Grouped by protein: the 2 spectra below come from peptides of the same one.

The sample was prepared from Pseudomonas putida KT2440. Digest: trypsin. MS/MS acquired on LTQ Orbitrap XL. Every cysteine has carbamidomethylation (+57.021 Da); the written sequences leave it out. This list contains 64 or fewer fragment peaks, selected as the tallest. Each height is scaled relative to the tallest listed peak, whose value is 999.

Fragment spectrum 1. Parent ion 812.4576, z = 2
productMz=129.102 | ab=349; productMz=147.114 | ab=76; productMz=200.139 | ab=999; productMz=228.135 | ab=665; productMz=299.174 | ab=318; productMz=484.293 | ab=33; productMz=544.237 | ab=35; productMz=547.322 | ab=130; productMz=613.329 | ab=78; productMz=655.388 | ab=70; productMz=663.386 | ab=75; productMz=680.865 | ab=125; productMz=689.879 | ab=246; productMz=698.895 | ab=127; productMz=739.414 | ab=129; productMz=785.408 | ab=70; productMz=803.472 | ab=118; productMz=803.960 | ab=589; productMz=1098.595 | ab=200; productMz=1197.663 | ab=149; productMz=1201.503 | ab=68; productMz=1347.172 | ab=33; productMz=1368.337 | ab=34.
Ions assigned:
m/z 147.114: y1+ +K
m/z 484.293: y4+ +HTV
m/z 613.329: y5+ +E
m/z 1098.595: y9+
m/z 1197.663: y10+ +V
m/z 663.386: y11++ +K
m/z 698.895: y12++ +A
m/z 228.135: b2+ +NI
m/z 299.174: b3+ +A
m/z 655.388: b6+ +KVE
m/z 689.879: b12++
m/z 739.414: b13++ +V
m/z 129.102: y1-H2O+
m/z 680.865: b12-H2O++
m/z 200.139: a2+
m/z 803.472: prec-H2O++
m/z 803.960: prec-NH3++
Proposed peptides:
1) NIAKVEKLDEHTVK - almost certain, 99%

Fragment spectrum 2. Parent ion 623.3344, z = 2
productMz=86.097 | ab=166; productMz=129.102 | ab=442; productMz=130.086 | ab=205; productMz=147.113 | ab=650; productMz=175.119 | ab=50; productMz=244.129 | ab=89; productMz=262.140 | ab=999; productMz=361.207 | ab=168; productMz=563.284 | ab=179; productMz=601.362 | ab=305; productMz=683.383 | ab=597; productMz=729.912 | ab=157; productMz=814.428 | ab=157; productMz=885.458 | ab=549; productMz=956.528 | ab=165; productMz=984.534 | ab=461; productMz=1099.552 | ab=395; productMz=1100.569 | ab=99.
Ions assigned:
m/z 147.113: y1+ +K
m/z 262.140: y2+ +D
m/z 361.207: y3+ +V
m/z 563.284: y5+ +MA
m/z 683.383: b6+
m/z 814.428: b7+ +M
m/z 885.458: b8+ +A
m/z 984.534: b9+ +V
m/z 1099.552: b10+ +D
m/z 129.102: y1-H2O+
m/z 130.086: y1-NH3+
m/z 244.129: y2-H2O+
m/z 956.528: a9+
m/z 86.097: imm L/I
Proposed peptides:
1) VRQALDMAVDK - almost certain, 99%

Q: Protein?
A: Dipeptide ABC transporter-periplasmic binding protein (dppA-III, Q88PG5).

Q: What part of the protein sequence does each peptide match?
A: NIAKVEKLDEHTVK (148-161), VRQALDMAVDK (315-325).

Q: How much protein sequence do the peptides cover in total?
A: Coverage by residue: 25 of 541 (5%).